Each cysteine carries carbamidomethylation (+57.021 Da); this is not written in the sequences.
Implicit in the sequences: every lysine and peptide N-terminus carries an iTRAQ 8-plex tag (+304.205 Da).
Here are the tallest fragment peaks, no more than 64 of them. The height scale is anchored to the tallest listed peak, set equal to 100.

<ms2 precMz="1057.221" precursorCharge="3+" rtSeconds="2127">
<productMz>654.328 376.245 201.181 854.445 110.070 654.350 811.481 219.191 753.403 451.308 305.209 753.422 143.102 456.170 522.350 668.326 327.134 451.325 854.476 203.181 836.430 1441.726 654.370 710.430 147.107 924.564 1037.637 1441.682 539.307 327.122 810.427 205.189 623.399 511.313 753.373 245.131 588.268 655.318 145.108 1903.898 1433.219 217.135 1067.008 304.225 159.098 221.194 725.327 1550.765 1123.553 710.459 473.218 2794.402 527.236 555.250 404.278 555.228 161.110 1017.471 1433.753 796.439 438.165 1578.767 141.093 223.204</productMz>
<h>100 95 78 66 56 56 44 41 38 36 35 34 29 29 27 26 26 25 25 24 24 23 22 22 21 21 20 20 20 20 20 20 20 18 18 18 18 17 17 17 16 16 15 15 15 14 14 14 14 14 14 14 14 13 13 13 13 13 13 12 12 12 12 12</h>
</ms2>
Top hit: AYDVTPFLDDHPGGDEVLLTSTAK (prob. 0.99)
PTMs: only the fixed ones | Monoisotopic mass: 3168.6440 Da | Bond coverage: 15 of 23 | Protein's organism: Arachis hypogaea | Precursor neutral mass: 3168.641 Da
Annotation: H immonium at 110.070 | tag ion at 305.209 | b_1 at 376.245 | y_1 at 451.325 | int(PGGDE) at 456.170 | a_2 at 511.313 | y_2 at 522.350 | b_2 at 539.307 | y_3 at 623.399 | b_3 at 654.350 | y_4 at 710.430 | int(PFLDDH) at 725.327 | b_4 at 753.403 | y_13++ at 796.439 | y_5 at 811.481 | b_5-H2O at 836.430 | b_5 at 854.445 | y_6 at 924.564 | b_16++ at 1017.471 | y_7 at 1037.637 | b_17++ at 1067.008 | b_18++ at 1123.553 | b_10 at 1441.726 | a_11 at 1550.765 | b_11 at 1578.767 | y_23 at 2794.402

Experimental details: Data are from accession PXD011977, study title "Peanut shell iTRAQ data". Source organism: Arachis hypogaea. Sample conditions: run type: fraction series; material: shell; extract: high-pH reversed-phase peptide fraction; itraq channels: mixed treatment conditions. For digestion, trypsin was used. Instrument used: TripleTOF 5600.